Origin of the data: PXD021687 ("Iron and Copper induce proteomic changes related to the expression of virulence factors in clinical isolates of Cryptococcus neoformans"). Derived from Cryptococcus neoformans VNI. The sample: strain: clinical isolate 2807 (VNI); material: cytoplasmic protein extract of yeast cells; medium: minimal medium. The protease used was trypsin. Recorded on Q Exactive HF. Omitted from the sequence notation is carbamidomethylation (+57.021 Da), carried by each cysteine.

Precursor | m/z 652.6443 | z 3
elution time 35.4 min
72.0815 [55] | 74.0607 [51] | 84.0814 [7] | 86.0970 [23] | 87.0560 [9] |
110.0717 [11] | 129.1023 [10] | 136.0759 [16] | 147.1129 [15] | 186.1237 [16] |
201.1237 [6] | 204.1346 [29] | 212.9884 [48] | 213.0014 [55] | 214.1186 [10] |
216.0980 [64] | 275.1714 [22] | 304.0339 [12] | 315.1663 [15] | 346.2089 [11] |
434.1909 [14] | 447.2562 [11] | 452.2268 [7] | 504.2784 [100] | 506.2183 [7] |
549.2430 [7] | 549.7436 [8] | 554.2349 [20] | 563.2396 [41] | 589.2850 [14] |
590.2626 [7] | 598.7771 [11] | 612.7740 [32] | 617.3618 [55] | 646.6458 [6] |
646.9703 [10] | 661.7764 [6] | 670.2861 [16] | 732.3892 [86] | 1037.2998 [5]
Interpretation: TNVHHYDGSNVDLGTAAGK, firm, 99%
Molecular formula: C82H126N26O30 | Calculated monoisotopic mass: 1954.9133 Da | Mass error: -1.1 ppm | Explained intensity: 83% | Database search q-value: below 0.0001 | Protein match: Large subunit ribosomal protein L30e (CNAG_00232, J9VG91) | Protein's organism: Cryptococcus neoformans | Order not fixed by the main ion series: T1-N2, Y6-D7, G8-S9
Labelled peaks: y1 at 147.1129, y1 2+ at 74.0607, y2 at 204.1346, y3 at 275.1714, y4 at 346.2089, y5 at 447.2562, y6 at 504.2784, y7 at 617.3618, y8 at 732.3892, b2 at 216.0980, b3 at 315.1663, b4 at 452.2268, b5 at 589.2850, b7 2+ at 434.1909, b9 2+ at 506.2183, b10 2+ at 563.2396, b11 2+ at 612.7740, b12 2+ at 670.2861, y1-H2O at 129.1023, y2-H2O at 186.1237, b10-H2O 2+ at 554.2349, b12-NH3 2+ at 661.7764, parent-H2O 3+ at 646.6458, parent-NH3 3+ at 646.9703, internal NV at 214.1186, imm(V) at 72.0815, imm(K-NH3) at 84.0814, imm(L/I) at 86.0970, imm(N) at 87.0560, imm(H) at 110.0717, imm(Y) at 136.0759